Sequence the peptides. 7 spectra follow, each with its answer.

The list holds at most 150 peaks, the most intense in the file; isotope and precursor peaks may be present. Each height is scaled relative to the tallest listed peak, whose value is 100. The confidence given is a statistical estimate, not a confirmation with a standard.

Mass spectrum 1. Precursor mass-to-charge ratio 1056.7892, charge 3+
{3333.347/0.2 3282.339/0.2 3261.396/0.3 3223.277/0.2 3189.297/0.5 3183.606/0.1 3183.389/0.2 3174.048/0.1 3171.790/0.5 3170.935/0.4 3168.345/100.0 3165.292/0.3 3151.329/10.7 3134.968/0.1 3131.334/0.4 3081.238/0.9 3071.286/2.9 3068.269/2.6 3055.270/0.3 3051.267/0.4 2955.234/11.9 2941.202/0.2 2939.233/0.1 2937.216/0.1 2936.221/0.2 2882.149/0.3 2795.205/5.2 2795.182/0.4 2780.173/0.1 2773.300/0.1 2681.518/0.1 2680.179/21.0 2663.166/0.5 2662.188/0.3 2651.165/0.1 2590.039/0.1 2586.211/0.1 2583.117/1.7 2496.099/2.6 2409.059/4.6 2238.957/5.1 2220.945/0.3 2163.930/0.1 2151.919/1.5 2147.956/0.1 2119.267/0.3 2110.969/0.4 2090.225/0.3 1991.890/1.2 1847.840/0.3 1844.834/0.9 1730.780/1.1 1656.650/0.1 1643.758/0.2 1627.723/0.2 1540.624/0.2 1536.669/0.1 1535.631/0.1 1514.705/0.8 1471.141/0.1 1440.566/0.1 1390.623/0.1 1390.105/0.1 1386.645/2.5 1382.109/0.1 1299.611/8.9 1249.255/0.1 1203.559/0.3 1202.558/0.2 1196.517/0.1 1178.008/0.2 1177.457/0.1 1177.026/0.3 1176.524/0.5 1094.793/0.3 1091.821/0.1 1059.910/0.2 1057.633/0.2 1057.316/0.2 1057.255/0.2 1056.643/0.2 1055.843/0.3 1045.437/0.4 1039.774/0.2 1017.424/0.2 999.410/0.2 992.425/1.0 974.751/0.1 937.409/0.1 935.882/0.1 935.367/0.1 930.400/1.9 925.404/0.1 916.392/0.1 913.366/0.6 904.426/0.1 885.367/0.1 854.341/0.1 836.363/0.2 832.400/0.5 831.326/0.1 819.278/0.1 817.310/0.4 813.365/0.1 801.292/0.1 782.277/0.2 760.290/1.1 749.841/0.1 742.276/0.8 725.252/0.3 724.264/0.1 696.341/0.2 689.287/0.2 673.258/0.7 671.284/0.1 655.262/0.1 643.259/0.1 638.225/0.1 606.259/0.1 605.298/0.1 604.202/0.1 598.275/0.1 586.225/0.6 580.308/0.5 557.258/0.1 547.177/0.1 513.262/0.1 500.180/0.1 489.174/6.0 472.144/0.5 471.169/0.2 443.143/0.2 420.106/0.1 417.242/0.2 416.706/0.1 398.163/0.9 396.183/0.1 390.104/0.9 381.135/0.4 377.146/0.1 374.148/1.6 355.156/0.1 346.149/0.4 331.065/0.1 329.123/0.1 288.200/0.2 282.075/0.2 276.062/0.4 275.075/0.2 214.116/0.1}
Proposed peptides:
* VNC(cam)DPSSGLSC(cam)FNSEQSPPLC(cam)HDYELR: 90%
Annotated peaks:
y2	288.200
y3	417.242
y4	580.308
y6	832.400
y6++	416.706
y7	992.425
y9	1202.558
y10	1299.611
y11	1386.645
y12	1514.705
y13	1643.758
y14	1730.780
y15	1844.834
y16	1991.890
y17	2151.919
y18	2238.957
y19++	1176.524
y20	2409.059
y21	2496.099
y22	2583.117
y23	2680.179
y24	2795.205
y25	2955.234
b2	214.116
b3	374.148
b4	489.174
b5	586.225
b6	673.258
b7	760.290
b8	817.310
b9	930.400
b10	1017.424
b11	1177.457
y13-H2O++	813.365
y18-H2O	2220.945
y20-NH3++	1196.517
y23-H2O	2662.188
y23-NH3	2663.166
y26-H2O	3051.267
b4-H2O	471.169
b4-NH3	472.144
b7-H2O	742.276
b9-NH3	913.366
b10-H2O	999.410
prec	3168.345
y19++ M+1	1177.026
y9 M+1	1203.559

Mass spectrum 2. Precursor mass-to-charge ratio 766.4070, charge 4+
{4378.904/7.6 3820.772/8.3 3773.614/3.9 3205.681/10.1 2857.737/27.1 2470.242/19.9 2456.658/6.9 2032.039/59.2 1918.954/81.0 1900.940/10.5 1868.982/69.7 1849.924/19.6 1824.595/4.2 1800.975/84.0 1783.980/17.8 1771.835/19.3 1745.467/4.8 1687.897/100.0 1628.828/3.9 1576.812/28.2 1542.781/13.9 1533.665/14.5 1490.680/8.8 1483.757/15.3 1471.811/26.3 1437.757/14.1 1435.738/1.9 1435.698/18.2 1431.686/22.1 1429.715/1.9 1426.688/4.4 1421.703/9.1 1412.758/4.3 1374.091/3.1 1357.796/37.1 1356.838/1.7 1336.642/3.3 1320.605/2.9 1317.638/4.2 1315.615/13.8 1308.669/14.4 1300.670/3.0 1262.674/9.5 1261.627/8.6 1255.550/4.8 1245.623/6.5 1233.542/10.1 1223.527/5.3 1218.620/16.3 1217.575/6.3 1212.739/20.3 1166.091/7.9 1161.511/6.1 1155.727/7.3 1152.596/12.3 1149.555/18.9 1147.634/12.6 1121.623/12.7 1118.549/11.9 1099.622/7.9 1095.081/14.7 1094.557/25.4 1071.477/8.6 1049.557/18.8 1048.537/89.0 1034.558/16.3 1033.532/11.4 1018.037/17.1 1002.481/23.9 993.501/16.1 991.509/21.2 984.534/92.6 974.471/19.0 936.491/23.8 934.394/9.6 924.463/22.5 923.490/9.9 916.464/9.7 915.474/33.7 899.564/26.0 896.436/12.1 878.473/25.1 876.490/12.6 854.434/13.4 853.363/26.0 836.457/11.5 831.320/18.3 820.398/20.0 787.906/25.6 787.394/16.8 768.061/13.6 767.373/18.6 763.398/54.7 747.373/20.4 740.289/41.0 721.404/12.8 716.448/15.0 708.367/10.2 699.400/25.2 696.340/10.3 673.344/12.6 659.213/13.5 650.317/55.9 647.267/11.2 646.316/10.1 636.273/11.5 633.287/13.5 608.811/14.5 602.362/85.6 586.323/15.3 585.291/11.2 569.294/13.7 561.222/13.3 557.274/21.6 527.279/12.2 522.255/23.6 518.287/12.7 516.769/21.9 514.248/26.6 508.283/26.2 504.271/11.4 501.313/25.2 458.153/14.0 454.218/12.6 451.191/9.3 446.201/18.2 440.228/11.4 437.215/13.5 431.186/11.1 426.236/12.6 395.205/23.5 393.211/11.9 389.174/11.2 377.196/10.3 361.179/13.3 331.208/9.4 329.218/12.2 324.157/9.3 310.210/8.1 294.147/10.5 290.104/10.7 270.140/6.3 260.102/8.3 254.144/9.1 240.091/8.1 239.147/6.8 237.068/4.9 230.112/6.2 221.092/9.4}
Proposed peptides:
* ELSPKC(cam)TVSFLLSEDGSGKGAALITAVGVR: 90%
Annotated peaks:
y3	331.208
y5	501.313
y6	602.362
y9	899.564
y12	1155.727
y13	1212.739
y16	1471.811
y18	1687.897
y19	1800.975
b9	1002.481
b10	1149.555
b11-NH3	1245.623
b14-H2O++	787.394
b23-NH3++	1166.091
b26-NH3++	1308.669
b29-H2O++	1435.738

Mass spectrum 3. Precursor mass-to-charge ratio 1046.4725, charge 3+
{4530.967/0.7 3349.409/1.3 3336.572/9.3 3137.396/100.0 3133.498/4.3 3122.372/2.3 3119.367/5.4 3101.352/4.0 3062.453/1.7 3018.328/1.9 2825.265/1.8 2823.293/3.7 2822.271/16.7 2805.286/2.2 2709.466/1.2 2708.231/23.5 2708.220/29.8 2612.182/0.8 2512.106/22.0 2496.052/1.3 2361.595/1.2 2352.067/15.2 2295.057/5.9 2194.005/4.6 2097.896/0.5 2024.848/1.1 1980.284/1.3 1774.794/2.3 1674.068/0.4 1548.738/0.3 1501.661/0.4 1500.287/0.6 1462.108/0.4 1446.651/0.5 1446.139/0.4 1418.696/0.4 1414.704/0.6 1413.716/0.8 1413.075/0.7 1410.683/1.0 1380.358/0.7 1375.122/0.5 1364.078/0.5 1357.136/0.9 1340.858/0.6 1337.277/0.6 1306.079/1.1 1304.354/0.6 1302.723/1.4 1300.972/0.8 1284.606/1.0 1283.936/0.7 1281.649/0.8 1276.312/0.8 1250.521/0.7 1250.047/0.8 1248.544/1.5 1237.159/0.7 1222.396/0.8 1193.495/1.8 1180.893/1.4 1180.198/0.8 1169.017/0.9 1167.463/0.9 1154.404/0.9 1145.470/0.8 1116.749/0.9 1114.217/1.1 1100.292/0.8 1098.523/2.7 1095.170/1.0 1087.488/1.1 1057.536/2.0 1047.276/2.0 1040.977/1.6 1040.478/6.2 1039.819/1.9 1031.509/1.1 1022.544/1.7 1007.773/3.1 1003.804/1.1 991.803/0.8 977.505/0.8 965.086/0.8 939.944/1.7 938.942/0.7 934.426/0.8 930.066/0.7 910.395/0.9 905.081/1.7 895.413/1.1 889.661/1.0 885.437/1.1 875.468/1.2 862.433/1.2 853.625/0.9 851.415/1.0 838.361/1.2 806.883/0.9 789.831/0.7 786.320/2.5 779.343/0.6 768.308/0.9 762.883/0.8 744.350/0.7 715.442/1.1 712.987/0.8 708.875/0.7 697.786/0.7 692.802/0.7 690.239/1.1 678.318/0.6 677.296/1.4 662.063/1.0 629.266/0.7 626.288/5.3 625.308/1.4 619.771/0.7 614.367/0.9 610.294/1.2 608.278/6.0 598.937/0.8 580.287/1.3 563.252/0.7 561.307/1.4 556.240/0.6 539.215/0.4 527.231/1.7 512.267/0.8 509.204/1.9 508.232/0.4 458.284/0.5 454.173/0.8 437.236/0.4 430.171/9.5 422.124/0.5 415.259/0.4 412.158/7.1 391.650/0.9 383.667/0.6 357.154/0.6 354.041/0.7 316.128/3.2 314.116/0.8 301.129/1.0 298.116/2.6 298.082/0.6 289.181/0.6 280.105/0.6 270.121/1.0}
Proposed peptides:
* EWNPVC(cam)GTNGFTYSNEC(cam)VFC(cam)NAKIAAK: 99%
Annotated peaks:
y3	289.181
y7	715.442
y8	875.468
y9	1022.544
y10++	561.307
y11	1281.649
y12	1410.683
y15	1774.794
y18++	1040.478
y19	2194.005
y20	2295.057
y21	2352.067
y22	2512.106
y23++	1306.079
y24	2708.231
y25	2822.271
b2	316.128
b3	430.171
b4	527.231
b5	626.288
b6	786.320
y25-NH3	2805.286
b2-H2O	298.116
b3-H2O	412.158
b4-H2O	509.204
b5-H2O	608.278
b6-H2O	768.308
prec	3137.396
internal WN	301.129
internal PVC(cam)GTN	629.266
y18++ M+1	1040.977
y25 M+1	2823.293

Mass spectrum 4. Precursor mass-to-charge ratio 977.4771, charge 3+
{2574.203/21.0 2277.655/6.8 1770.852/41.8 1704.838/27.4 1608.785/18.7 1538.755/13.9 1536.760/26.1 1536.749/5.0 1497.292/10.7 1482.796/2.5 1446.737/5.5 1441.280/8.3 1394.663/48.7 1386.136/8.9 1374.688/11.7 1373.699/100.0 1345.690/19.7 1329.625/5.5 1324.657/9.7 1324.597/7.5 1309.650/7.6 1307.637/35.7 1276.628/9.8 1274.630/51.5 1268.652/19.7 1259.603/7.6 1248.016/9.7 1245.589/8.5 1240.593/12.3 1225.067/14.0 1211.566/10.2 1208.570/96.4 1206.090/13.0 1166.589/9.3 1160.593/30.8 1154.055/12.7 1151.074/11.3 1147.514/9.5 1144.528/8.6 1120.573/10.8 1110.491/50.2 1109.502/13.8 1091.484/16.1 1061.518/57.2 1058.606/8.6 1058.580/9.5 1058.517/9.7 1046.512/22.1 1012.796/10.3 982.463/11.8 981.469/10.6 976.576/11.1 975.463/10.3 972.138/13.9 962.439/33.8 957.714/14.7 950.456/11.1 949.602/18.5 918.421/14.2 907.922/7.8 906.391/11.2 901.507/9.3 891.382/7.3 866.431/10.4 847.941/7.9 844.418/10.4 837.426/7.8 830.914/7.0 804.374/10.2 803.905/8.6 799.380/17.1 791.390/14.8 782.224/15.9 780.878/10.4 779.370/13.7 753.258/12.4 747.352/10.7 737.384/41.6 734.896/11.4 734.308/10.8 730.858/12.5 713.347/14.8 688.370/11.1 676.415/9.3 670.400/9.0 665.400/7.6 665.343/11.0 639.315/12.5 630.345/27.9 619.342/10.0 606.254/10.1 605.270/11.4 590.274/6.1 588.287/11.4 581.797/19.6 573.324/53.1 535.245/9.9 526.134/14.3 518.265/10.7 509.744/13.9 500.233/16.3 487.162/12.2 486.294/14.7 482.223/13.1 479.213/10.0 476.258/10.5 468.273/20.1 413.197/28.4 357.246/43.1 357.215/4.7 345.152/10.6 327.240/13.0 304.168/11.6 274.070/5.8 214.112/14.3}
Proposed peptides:
* DLKPETDYVVNVYSVVEDEYSEPLK: 99%
Annotated peaks:
y3	357.246
y4	486.294
y5	573.324
y9	1109.502
y10	1208.570
y11	1307.637
y12	1394.663
y13++	779.370
y15	1770.852
b3	357.215
b7	799.380
b8	962.439
b9	1061.518
b10	1160.593
b11	1274.630
b12	1373.699
b13	1536.760
b22	2574.203
y8-NH3++	482.223
y9-H2O	1091.484
b15-H2O	1704.838
internal TDYV	479.213

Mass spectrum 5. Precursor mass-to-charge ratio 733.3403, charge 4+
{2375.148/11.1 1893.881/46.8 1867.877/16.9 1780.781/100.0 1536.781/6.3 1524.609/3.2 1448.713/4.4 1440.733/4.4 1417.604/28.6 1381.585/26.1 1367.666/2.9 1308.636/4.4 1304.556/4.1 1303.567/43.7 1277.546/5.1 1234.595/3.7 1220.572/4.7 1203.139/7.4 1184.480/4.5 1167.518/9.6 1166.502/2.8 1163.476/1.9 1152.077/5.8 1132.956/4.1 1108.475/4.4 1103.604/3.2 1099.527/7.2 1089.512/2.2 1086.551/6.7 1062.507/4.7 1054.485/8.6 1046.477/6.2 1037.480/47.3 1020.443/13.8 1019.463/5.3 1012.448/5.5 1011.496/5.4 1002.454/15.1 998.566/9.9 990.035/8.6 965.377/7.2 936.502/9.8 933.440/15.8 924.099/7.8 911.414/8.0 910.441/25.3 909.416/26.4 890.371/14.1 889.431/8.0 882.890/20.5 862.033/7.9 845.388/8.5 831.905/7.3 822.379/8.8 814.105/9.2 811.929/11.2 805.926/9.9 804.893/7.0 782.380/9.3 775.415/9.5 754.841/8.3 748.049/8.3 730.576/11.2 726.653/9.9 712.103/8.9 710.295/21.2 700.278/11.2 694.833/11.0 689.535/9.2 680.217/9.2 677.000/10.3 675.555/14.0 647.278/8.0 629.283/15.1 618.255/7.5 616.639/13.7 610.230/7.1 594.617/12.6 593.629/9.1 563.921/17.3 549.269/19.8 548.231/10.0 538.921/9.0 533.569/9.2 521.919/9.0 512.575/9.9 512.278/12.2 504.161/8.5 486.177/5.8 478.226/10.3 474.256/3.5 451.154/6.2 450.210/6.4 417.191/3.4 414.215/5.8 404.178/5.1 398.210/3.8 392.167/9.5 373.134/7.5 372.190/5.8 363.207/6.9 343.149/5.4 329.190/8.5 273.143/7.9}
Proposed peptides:
* NTC(cam)QKEEIYHIFC(cam)GIQSLC(cam)C(cam)LEK: 90%
Annotated peaks:
y4	549.269
y6	822.379
y7	909.416
y8	1037.480
b7	890.371
b9	1166.502
b10	1303.567
b12++	782.380
b12+++	521.919
b14	1780.781
b15	1893.881
y8-H2O	1019.463
y8-NH3	1020.443
b4-H2O	486.177
b16-H2O++	1002.454
b17-NH3++	1046.477
internal IYH	414.215
internal C(cam)QK	417.191

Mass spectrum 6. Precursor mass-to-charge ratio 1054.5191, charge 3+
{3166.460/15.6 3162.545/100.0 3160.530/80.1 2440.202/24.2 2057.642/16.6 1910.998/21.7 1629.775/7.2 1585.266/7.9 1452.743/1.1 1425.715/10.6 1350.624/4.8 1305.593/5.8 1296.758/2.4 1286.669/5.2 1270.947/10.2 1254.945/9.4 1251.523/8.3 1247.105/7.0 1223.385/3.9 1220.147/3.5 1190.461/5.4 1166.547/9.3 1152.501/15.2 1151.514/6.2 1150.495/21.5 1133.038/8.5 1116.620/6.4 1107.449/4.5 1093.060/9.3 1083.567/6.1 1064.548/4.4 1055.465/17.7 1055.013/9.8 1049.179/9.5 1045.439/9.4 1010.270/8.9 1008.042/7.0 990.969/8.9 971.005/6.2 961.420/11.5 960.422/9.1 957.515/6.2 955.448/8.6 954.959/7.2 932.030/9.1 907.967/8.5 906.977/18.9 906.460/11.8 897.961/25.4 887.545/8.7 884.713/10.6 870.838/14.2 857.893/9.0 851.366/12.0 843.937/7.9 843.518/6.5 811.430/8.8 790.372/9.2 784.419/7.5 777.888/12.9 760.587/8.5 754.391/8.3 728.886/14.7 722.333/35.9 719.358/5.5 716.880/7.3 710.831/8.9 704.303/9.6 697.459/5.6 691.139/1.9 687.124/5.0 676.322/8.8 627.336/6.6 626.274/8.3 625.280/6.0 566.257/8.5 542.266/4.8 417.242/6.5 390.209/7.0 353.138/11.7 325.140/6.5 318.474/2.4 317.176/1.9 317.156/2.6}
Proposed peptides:
* QGMKPELIVQESPFQVVTGNQEPSFEDK: 90%
Annotated peaks:
y5	625.280
y6	722.333
y7	851.366
y10	1150.495
y11	1251.523
y11++	626.274
y12	1350.624
y17++	954.959
y20++	1133.038
b5	542.266
b11++	627.336
b13++	719.358
b16++	906.460
b17	1910.998
b22	2440.202
y8-H2O	961.420
b16-NH3++	897.961
b20-NH3++	1083.567

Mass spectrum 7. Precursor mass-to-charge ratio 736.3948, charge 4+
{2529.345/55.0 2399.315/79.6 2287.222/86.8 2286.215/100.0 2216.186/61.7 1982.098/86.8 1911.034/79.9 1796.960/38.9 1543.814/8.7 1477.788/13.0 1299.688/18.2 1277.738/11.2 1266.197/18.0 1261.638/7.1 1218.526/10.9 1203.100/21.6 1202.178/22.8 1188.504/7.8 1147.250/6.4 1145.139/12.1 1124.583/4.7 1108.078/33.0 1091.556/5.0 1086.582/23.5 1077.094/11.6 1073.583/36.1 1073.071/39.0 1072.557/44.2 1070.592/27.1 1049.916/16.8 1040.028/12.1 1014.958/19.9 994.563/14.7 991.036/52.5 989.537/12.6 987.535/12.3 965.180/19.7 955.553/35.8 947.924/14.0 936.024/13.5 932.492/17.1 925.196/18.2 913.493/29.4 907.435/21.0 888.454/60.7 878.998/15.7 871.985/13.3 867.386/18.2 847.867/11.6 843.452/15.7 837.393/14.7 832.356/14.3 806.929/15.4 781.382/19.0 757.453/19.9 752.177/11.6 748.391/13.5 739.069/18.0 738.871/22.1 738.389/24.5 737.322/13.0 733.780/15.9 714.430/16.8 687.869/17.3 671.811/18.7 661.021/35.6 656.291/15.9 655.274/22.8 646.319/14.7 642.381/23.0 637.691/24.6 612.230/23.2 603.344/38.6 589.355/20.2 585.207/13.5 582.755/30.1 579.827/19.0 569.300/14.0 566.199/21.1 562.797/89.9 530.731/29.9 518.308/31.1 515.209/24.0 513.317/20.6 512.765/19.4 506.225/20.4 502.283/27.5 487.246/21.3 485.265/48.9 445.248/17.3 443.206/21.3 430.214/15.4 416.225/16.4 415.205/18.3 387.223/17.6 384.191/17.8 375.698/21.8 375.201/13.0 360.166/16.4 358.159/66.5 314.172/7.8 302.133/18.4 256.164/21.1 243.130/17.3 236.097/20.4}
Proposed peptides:
* SVDIEIAAYALLAHTLHHVSEGIPVMR: 99%
Annotated peaks:
y4	502.283
y8	888.454
y9	987.535
y10	1124.583
y10++	562.797
y11	1261.638
y12++	687.869
y13++	738.389
y14++	806.929
y16	1796.960
y18++	991.036
y18+++	661.021
y19++	1072.557
y20++	1108.078
y20+++	739.069
y21	2286.215
y22	2399.315
y23+++	843.452
b3	302.133
y4-NH3++	243.130
y9-H2O++	485.265
internal IAA	256.164
internal EIA	314.172
internal DIE	358.159
y21 M+1	2287.222

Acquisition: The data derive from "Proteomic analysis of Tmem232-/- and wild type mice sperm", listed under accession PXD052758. Organism(s): Mus musculus. Digestion of the proteins employed trypsin. Instrument: timsTOF Pro. Fragment peaks have been charge-reduced to 1+ wherever their charge could be determined.